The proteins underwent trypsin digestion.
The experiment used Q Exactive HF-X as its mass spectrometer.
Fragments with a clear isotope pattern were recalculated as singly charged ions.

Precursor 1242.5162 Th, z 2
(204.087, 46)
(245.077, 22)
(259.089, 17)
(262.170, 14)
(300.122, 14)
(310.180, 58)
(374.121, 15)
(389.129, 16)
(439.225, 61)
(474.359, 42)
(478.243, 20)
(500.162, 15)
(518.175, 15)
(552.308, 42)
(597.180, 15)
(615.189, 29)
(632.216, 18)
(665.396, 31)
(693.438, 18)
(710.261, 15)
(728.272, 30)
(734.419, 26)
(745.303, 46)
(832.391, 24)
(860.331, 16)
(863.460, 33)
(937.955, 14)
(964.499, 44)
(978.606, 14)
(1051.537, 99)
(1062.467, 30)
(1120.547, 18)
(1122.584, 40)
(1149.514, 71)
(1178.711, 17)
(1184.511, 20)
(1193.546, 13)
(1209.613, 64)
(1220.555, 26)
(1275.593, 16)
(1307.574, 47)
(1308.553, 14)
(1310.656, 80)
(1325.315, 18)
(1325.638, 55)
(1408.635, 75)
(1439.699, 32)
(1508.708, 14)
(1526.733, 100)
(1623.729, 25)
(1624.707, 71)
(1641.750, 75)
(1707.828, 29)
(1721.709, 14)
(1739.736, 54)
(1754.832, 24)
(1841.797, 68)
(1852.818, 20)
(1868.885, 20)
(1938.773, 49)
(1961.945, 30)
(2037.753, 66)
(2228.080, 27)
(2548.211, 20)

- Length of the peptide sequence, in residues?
  Number of residues: 22.

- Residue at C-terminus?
  R, that is, arginine.

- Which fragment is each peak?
  245.077 (internal DE) | 310.180 (y2) | 374.121 (internal DEE) | 389.129 (b4) | 439.225 (y3) | 500.162 (b5-H2O) | 518.175 (b5) | 552.308 (y4) | 615.189 (b6-NH3) | 632.216 (b6) | 665.396 (y5) | 728.272 (b7-NH3) | 734.419 (y6-H3PO4) | 745.303 (b7) | 832.391 (y6) | 860.331 (b8) | 863.460 (y7-H3PO4) | 964.499 (y8-H3PO4) | 1051.537 (y9-H3PO4) | 1062.467 (y8) | 1122.584 (y10-H3PO4) | 1149.514 (y9) | 1193.546 (precursor-H3PO4++) | 1209.613 (y11-H3PO4) | 1220.555 (y10) | 1307.574 (y11) | 1310.656 (y12-H3PO4) | 1408.635 (y12) | 1439.699 (y13-H3PO4) | 1526.733 (y14-H3PO4) | 1624.707 (y14) | 1641.750 (y15-H3PO4) | 1721.709 (y15-H2O) | 1739.736 (y15) | 1754.832 (y16-H3PO4) | 1852.818 (y16) | 1868.885 (y17-H3PO4)

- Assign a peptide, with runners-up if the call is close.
    GSDEENLDSETSASTES[+79.9663]LLEER[+6.0201] (firm)

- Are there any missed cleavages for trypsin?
  Zero missed sites.

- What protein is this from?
  Unconventional myosin-IXb (MYO9B, Q13459), residues 1991 to 2012.

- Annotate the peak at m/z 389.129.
  m/z 389.129: b4, the first 4 residues (GSDE), charge 1+.